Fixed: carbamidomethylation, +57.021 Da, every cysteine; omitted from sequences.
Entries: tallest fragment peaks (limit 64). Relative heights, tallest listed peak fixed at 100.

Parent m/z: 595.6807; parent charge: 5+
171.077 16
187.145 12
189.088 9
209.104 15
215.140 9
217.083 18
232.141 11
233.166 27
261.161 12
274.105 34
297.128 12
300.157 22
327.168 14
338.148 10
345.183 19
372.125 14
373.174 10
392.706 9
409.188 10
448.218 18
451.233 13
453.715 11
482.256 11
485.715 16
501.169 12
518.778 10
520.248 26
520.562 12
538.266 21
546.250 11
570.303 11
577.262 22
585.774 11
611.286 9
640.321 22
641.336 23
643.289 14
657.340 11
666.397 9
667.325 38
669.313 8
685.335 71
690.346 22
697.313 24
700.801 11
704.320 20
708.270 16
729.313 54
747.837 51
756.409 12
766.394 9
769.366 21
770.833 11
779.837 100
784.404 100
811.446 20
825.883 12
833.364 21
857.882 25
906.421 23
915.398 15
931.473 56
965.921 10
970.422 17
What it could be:
1. HAELSFVFLTDGVTGN(deam)DSLHESAHSM(ox)R [very high, 98%]
Chemical formula: C127H192N36O45S; Matched intensity: 77%; Backbone bonds with an ion: 20 of 26; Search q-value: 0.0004; Protein's organism: Homo sapiens; Observed mass: 2973.367 Da
Fragment ions:
  187.145 internal LT-CO
  189.088 internal TD-CO
  209.104 b2
  215.140 internal LT
  217.083 internal TD
  233.166 internal FL-CO
  261.161 internal FL
  274.105 internal TDG
  338.148 b3
  373.174 internal TDGV
  392.706 b7^2
  409.188 y3
  451.233 b4
  453.715 y8-CH4SO^2
  485.715 y8^2
  538.266 b5
  546.250 y4
  577.262 y10-NH3^2
  585.774 y10^2
  611.286 y11-CH4SO^2
  640.321 y6-CH4SO
  643.289 y11^2
  657.340 a6
  667.325 b6-H2O
  685.335 b6
  697.313 y13-CH4SO^2
  700.801 y12^2
  704.320 y6
  729.313 y13^2
  747.837 y14-CH4SO^2
  756.409 a7
  766.394 b7-H2O
  769.366 y7-CH4SO
  770.833 y14-H2O^2
  779.837 y14^2
  784.404 b7
  825.883 y16-CH4SO^2
  833.364 y7
  857.882 y16^2
  906.421 y8-CH4SO
  915.398 y17^2
  931.473 b8
  965.921 y18^2
  970.422 y8

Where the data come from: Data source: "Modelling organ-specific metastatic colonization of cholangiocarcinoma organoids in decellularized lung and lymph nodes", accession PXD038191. The sample was prepared from Homo sapiens. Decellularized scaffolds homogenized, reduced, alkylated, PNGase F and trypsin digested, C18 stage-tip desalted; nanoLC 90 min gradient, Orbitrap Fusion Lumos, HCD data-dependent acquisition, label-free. Experimental condition: material: decellularized lung tissue. The proteins were cleaved with trypsin. Setup: Orbitrap Fusion Lumos, HCD.